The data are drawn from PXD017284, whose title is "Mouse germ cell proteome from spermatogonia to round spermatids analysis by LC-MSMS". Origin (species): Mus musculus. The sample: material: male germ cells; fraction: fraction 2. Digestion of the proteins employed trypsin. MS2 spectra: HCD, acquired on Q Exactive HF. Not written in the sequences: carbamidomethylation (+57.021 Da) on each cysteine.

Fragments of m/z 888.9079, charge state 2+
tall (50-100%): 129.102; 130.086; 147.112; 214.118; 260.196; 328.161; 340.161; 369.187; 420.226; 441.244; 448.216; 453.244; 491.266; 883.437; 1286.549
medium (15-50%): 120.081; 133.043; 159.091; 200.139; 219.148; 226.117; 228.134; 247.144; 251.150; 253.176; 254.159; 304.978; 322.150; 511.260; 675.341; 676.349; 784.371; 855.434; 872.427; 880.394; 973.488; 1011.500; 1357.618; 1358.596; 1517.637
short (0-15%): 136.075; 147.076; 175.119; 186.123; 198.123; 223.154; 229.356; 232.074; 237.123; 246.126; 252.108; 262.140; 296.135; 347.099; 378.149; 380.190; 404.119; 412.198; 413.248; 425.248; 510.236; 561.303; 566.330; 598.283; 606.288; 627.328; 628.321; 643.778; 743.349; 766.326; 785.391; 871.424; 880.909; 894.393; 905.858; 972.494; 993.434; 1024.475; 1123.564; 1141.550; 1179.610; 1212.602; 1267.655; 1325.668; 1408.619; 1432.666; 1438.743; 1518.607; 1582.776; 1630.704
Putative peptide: RPDQTWVQCDACLK
Certainty: 0.99
PTMs: only the fixed ones
Theoretical neutral mass: 1775.8083 Da
Share of listed intensity explained: 44%
Bond coverage: 11 of 13
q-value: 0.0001
Protein's organism: Mus musculus
Observed mass: 1775.801 Da
Annotation: 129.102: y1-H2O; 130.086: y1-NH3; 133.043: immonium C(cam); 147.112: y1; 159.091: immonium W; 254.159: b2; 260.196: y2; 347.099: int CDA; 369.187: b3; 404.119: int QCD; 420.226: y3; 491.266: y4; 598.283: b5; 606.288: y5; 643.778: b10^2+; 766.326: y6; 784.371: b6; 880.394: parent-NH3^2+; 883.437: b7; 894.393: y7; 993.434: y8; 1011.500: b8; 1286.549: b10; 1357.618: b11; 1408.619: y11; 1517.637: b12; 1630.704: b13
Apparently also in the isolation window: TTHLIAKEEMIHNLQ [z=2] - 147.076: y1; 340.161: b3; 453.244: b4; 511.260: y4; 566.330: b5; 1212.602: y10